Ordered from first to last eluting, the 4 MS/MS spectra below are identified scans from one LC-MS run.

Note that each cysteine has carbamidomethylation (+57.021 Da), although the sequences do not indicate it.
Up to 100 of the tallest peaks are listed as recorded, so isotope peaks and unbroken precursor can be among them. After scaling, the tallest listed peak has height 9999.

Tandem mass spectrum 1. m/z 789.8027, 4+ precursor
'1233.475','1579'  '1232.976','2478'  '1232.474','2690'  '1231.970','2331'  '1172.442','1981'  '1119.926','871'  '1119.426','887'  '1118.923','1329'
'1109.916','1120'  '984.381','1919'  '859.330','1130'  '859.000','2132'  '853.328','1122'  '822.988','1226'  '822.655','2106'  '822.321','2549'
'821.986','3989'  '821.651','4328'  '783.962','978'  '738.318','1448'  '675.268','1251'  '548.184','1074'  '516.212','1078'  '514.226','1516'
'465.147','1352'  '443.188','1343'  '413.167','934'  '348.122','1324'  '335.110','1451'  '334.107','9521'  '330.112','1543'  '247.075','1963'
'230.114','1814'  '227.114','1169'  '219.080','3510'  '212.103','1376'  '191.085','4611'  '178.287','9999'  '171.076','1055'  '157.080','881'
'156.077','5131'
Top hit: SMDMTQPEGEHSAHEGMEGMDMSHAESAH
Estimated confidence: 90%
Monoisotopic mass: 3155.1784 Da; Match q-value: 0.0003; Protein: Cytochrome bo(3) ubiquinol oxidase subunit 2 (cyoA, P0ABJ1); Order not fixed by the main ion series: S1-M2, T5-Q6, P7-E8, G9-E18, G19-M20, D21-M22, S23-H24, E26-S27
Ions assigned: [(156.08, "y1"), (227.11, "y2"), (443.19, "y4"), (514.23, "y5"), (738.32, "y7"), (984.38, "y9"), (1172.44, "y11"), (1118.92, "y21++"), (1231.97, "y23++"), (821.65, "y23+++"), (219.08, "b2"), (334.11, "b3"), (465.15, "b4"), (1109.92, "y21-H2O++"), (548.18, "b5-H2O"), (191.09, "a2"), (212.10, "int(TQ-H2O)"), (230.11, "int(TQ)"), (247.08, "int(MD)"), (330.11, "int(DMT-H2O)"), (348.12, "int(DMT)"), (413.17, "int(PEGE)"), (157.08, "y1 isotope"), (335.11, "b3 isotope"), (821.99, "y23+++ isotope"), (822.32, "y23+++ 2nd isotope"), (822.66, "y23+++ 3rd isotope"), (1119.43, "y21++ isotope"), (1119.93, "y21++ 2nd isotope"), (1232.47, "y23++ isotope"), (1232.98, "y23++ 2nd isotope"), (1233.48, "y23++ 3rd isotope")]

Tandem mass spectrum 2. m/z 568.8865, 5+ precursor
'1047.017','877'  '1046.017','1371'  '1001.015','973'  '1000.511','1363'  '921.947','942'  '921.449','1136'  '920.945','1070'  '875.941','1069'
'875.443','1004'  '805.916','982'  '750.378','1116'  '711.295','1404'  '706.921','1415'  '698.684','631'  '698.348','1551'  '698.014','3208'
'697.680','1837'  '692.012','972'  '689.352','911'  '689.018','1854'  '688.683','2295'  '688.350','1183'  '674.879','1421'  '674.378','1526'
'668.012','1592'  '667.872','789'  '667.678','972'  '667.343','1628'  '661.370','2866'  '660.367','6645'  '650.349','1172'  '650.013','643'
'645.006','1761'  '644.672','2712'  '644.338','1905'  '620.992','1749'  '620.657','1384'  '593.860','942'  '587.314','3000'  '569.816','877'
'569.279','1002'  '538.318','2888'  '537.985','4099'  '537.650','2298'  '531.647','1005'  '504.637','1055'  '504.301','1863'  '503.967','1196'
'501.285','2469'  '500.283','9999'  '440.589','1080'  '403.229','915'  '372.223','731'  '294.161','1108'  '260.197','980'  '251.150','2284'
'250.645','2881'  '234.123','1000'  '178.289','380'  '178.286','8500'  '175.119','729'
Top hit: IHSEEDERPIGRLLVDACYSPVER
Estimated confidence: 90%
Monoisotopic mass: 2839.3923 Da; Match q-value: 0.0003; Protein: DNA-directed RNA polymerase subunit alpha (rpoA, P0A7Z6); Order not fixed by the main ion series: I1-H2, S3-D6, E7-D16, V22-E23
Ions assigned: [(175.12, "y1"), (403.23, "y3"), (500.28, "y4"), (250.65, "y4++"), (587.31, "y5"), (294.16, "y5++"), (750.38, "y6"), (251.15, "b2"), (711.30, "b6"), (620.66, "b16+++"), (644.34, "b17+++"), (1046.02, "b18++"), (697.68, "b18+++"), (501.29, "y4 isotope"), (620.99, "b16+++ isotope"), (644.67, "b17+++ isotope"), (645.01, "b17+++ 2nd isotope"), (698.01, "b18+++ isotope"), (698.35, "b18+++ 2nd isotope"), (698.68, "b18+++ 3rd isotope")]

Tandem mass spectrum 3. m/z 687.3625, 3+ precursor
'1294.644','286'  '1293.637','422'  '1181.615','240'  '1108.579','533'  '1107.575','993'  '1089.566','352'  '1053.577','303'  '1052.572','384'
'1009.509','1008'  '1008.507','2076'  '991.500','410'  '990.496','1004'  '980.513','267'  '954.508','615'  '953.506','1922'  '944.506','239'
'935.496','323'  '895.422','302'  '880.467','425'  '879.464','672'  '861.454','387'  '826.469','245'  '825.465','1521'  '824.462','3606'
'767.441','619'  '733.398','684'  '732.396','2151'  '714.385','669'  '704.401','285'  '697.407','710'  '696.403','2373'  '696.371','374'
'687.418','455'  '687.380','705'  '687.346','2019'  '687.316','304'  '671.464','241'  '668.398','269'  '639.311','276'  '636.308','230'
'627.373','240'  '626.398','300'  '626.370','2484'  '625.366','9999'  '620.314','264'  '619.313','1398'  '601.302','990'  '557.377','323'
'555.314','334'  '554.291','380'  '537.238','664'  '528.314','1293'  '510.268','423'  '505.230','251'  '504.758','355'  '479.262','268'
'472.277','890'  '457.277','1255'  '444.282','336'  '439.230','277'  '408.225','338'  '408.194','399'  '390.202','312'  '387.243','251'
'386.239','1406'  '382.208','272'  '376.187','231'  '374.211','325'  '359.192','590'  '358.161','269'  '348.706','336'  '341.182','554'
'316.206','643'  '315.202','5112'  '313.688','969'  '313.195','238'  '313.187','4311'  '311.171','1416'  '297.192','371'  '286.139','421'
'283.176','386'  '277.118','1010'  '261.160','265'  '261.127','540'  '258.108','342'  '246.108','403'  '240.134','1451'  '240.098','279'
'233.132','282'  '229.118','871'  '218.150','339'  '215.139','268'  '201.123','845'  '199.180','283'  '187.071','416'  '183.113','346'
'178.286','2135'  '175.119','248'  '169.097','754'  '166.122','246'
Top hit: TGSLIM(ox)IFEVEGAAPAAAPAK
Estimated confidence: 99%
Monoisotopic mass: 2059.0660 Da; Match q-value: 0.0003; Protein: Dihydrolipoyllysine-residue acetyltransferase component of pyruvate dehydrogenase complex (aceF, P06959); Order not fixed by the main ion series: T1-S3, A20-K21
Ions assigned: [(218.15, "y2"), (315.20, "y3"), (386.24, "y4"), (457.28, "y5"), (528.31, "y6"), (625.37, "y7"), (313.19, "y7++"), (696.40, "y8"), (348.71, "y8++"), (767.44, "y9"), (824.46, "y10"), (953.51, "y11"), (1052.57, "y12"), (1181.62, "y13"), (246.11, "b3"), (359.19, "b4"), (472.28, "b5"), (619.31, "b6"), (732.40, "b7"), (879.46, "b8"), (1008.51, "b9"), (1107.58, "b10"), (1293.64, "b12"), (201.12, "y2-NH3"), (297.19, "y3-H2O"), (935.50, "y11-H2O"), (341.18, "b4-H2O"), (555.31, "b6-CH4SO"), (601.30, "b6-H2O"), (668.40, "b7-CH4SO"), (714.39, "b7-H2O"), (861.45, "b8-H2O"), (944.51, "b9-CH4SO"), (990.50, "b9-H2O"), (1089.57, "b10-H2O"), (444.28, "a5"), (704.40, "a7"), (980.51, "a9"), (169.10, "int(AP)"), (187.07, "int(EG)"), (229.12, "int(EV)"), (233.13, "int(IM(ox)-CO)"), (240.10, "int(EGA-H2O)"), (240.13, "int(AAP)"), (258.11, "int(EGA)"), (261.13, "int(IM(ox))"), (261.16, "int(IF)"), (277.12, "int(FE)"), (286.14, "int(VEG)"), (311.17, "int(AAPA)"), (358.16, "int(EVE)"), (374.21, "int(LIM(ox))"), (376.19, "int(FEV)"), (390.20, "int(IFE)"), (408.19, "int(M(ox)IF)"), (408.23, "int(PAAAP)"), (479.26, "int(PAAAPA)"), (505.23, "int(FEVE)"), (537.24, "int(M(ox)IFE)"), (313.69, "y7++ isotope"), (316.21, "y3 isotope"), (387.24, "y4 isotope"), (620.31, "b6 isotope"), (626.37, "y7 isotope"), (627.37, "y7 2nd isotope"), (697.41, "y8 isotope"), (733.40, "b7 isotope"), (825.47, "y10 isotope"), (826.47, "y10 2nd isotope"), (880.47, "b8 isotope"), (954.51, "y11 isotope"), (991.50, "b9-H2O isotope"), (1009.51, "b9 isotope"), (1053.58, "y12 isotope"), (1108.58, "b10 isotope"), (1294.64, "b12 isotope")]

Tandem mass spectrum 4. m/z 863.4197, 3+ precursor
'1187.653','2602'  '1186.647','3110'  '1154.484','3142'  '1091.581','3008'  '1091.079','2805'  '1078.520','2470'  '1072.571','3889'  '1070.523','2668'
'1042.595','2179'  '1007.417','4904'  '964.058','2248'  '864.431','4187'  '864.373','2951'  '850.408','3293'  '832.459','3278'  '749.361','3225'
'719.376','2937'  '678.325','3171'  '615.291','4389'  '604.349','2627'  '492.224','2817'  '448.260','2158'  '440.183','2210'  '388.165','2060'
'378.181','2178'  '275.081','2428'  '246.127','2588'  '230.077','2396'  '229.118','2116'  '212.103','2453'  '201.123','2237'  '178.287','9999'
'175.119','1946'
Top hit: DRGDTYNGQFFTSGPLIDGVLGMK
Estimated confidence: 90%
Monoisotopic mass: 2587.2377 Da; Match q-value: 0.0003; Protein: Colicin I receptor (cirA, P17315); Order not fixed by the main ion series: D1-G8, F11-T12, S13-G14, P15-L16, G19-V20, L21-K24
Ions assigned: [(448.26, "y4"), (604.35, "y6"), (719.38, "y7"), (832.46, "y8"), (1042.60, "y10"), (1186.65, "y12"), (440.18, "b8++"), (1007.42, "b9"), (1154.48, "b10"), (1187.65, "y12 isotope")]

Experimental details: The sample was prepared from Escherichia coli. Digested with trypsin. Mass spectrometer used: Orbitrap Fusion Lumos.